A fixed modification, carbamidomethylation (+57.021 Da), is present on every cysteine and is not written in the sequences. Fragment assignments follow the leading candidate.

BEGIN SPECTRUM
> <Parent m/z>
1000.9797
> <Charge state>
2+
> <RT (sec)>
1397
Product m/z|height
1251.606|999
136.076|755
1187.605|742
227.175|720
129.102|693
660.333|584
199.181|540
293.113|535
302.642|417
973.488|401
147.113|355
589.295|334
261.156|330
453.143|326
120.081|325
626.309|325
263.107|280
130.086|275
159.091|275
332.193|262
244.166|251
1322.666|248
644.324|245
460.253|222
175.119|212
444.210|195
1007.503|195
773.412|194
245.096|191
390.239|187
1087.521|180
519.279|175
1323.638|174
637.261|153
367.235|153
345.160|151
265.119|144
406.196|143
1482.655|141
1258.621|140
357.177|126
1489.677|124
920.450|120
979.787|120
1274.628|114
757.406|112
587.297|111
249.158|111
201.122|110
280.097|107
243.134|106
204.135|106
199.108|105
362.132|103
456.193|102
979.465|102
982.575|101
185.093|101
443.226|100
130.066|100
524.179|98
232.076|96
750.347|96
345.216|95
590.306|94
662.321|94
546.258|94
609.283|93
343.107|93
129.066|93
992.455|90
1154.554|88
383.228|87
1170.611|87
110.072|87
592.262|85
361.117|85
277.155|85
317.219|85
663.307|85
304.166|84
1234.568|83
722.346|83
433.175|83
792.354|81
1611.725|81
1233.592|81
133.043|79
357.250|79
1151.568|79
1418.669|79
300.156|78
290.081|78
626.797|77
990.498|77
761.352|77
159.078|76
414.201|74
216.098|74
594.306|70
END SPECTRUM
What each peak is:
* 147.113 = y1
* 204.135 = y2
* 261.156 = y3
* 332.193 = y4
* 460.253 = y5
* 589.295 = y6
* 660.333 = y7
* 773.412 = y8
* 1154.554 = y11
* 1251.606 = y12
* 626.309 = y12^2+
* 1611.725 = y15
* 227.175 = b2
* 390.239 = b3
* 519.279 = b4
* 750.347 = b6
* 129.102 = y1-H2O
* 130.086 = y1-NH3
* 443.226 = y5-NH3
* 990.498 = y10-NH3
* 1187.605 = y12-CH4SO
* 1233.592 = y12-H2O
* 1234.568 = y12-NH3
* 594.306 = y12-CH4SO^2+
* 1418.669 = y14-CH4SO
* 199.181 = a2
* 992.455 = p-NH3^2+
* 129.066 = int AG
* 232.076 = int CA
* 245.096 = int PM[Oxidation]
* 249.158 = int LY-CO
* 265.119 = int YE-CO
* 277.155 = int LY
* 290.081 = int EC
* 293.113 = int YE
* 343.107 = int ECA-H2O
* 361.117 = int ECA
* 406.196 = int LYE
* 453.143 = int YEC
* 524.179 = int YECA
* 120.081 = imm. F
* 133.043 = imm. C(cam)
* 136.076 = imm. Y
Rank 1: LLYECAPM[Oxidation]SFIAEQAGGK (prob. 99%)
Formula: C88H137N21O28S2
Calculated monoisotopic mass: 1999.9383 Da
Precursor error: +3.3 ppm
Backbone bonds with an ion: 13 of 17
Source protein: Fructose-1,6-bisphosphatase, chloroplastic (LOC100840857, A0A2K2DTT5)
Position in protein: 414-431
Precursor neutral mass: 1999.945 Da
Order not fixed by the main ion series: C5-A6, M8-F10

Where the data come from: The sample under study is from Brachypodium distachyon. The sample: material: leaf; health: healthy; extract: co-immunoprecipitation eluate, in-gel trypsin digest. Proteins were subjected to digestion with trypsin. Setup: Q Exactive HF, HCD.